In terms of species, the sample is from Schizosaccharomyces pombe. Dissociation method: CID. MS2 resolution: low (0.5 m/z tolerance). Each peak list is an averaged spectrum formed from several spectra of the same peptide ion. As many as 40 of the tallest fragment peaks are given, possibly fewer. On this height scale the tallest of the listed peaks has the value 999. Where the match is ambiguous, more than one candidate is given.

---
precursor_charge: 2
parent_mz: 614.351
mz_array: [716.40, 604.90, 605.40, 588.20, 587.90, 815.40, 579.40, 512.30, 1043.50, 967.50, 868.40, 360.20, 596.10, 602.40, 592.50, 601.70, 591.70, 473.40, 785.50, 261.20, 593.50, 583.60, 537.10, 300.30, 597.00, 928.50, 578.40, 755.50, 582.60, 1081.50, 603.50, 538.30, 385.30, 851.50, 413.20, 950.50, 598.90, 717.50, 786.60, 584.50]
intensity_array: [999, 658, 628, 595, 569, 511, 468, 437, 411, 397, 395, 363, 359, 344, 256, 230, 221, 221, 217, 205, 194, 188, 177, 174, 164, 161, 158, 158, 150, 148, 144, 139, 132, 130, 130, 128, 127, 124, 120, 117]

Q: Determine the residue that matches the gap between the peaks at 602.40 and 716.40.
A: They sit 114.00 apart, and that matches asparagine (N) (residue mass 114.04).

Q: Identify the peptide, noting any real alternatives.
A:
#1 ALDLVNEIVNK | 99%

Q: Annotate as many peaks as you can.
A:
mz,ion
261.20,y(2)
300.30,b(3)
360.20,y(3)
385.30,a(4)
413.20,b(4)
473.40,y(4)
512.30,b(5)
602.40,y(5)
603.50,y(5)+i
604.90,precursor-H2O²⁺
716.40,y(6)
717.50,y(6)+i
755.50,b(7)
815.40,y(7)
851.50,b(8)-NH3
868.40,b(8)
928.50,y(8)
950.50,b(9)-NH3
967.50,b(9)
1043.50,y(9)
1081.50,b(10)

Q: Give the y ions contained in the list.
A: y2, y3, y4, y5, y6, y7, y8 and y9.

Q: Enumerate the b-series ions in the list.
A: b3, b4, b5, b7, b8, b9 and b10.

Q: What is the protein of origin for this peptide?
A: AP-3 complex subunit delta (apl5, Q9UTL8), residues 347 to 357.